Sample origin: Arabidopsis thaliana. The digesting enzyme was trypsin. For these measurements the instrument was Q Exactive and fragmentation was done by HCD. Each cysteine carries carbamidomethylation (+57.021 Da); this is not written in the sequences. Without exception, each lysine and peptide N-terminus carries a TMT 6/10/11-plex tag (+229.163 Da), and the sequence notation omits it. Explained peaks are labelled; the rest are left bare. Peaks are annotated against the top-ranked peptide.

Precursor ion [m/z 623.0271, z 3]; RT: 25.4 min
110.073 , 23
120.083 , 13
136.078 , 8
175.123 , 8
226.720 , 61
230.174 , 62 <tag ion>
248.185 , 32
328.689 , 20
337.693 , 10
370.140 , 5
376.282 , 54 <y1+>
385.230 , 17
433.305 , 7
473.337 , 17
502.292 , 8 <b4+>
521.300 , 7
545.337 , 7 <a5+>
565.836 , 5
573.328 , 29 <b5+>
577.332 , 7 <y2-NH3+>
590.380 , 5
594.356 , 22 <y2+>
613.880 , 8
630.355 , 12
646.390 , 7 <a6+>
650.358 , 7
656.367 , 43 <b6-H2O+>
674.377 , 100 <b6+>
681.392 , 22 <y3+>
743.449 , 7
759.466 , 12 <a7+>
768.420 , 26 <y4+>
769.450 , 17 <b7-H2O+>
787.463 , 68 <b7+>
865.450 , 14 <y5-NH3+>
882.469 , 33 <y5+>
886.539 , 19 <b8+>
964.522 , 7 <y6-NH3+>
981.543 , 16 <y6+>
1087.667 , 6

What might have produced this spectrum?
* GASGATLVVNSSW[+31.9898]K, probability 90%

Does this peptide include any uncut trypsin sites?
No missed cleavages.

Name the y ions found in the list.
y1, y2, y3, y4, y5 and y6.

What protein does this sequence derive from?
Tripeptidyl-peptidase 2 (TPP2, F4JVN6), residues 193 to 206 (not unique: other genes encoding it, 3).

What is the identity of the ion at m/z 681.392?
mz=681.392; ion=y3+; description=the last 3 residues (SWK), charge 1+